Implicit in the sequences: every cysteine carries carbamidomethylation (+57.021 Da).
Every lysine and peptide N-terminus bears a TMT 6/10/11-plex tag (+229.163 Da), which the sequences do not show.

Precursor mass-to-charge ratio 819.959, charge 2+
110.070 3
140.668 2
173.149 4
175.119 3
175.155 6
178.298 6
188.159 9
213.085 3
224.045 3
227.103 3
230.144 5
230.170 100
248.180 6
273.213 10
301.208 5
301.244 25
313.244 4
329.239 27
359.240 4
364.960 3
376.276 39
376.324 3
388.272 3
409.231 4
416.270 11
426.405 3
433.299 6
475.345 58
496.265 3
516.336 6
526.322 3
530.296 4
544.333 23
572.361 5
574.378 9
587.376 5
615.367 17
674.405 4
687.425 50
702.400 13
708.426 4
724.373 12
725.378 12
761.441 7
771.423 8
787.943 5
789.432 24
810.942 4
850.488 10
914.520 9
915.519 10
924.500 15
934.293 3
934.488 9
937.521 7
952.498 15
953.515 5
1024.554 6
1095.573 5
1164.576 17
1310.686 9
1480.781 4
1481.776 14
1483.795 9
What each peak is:
230.170 → cleaved tag
475.345 → y(2)
687.425 → y(4)
376.276 → y(1)
329.239 → b(1)
301.244 → a(1)
789.432 → b(6)
544.333 → b(3)
1164.576 → b(9)
615.367 → b(4)
952.498 → b(7)
924.500 → a(7)
702.400 → b(5)
416.270 → b(2)
850.488 → y(5)
1310.686 → y(10)
934.488 → b(7)-H2O
771.423 → b(6)-H2O
937.521 → y(6)
761.441 → a(6)
516.336 → a(3)
1024.554 → y(7)
587.376 → a(4)
572.361 → y(3)-H2O
674.405 → a(5)
526.322 → b(3)-H2O
213.085 → internal PD
Possible peptides: {"VSQASSYPDVK": "99%"}
Elemental formula: C67[13C]8H121N15[15N]2O23
Calculated mass: 1637.9030 Da
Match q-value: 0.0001
Measured neutral mass: 1637.903 Da
Residues whose order the peaks leave open: P8-D9

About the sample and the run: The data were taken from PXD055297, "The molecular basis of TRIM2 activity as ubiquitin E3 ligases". Organisms in this study: Homo sapiens and Mus musculus. The sample: method: TMT isobaric labelling, high pH reversed-phase fractionation, nanoLC-MS/MS DDA; fraction: fraction 11. Digestion of the proteins employed trypsin. Fragmentation technique: HCD.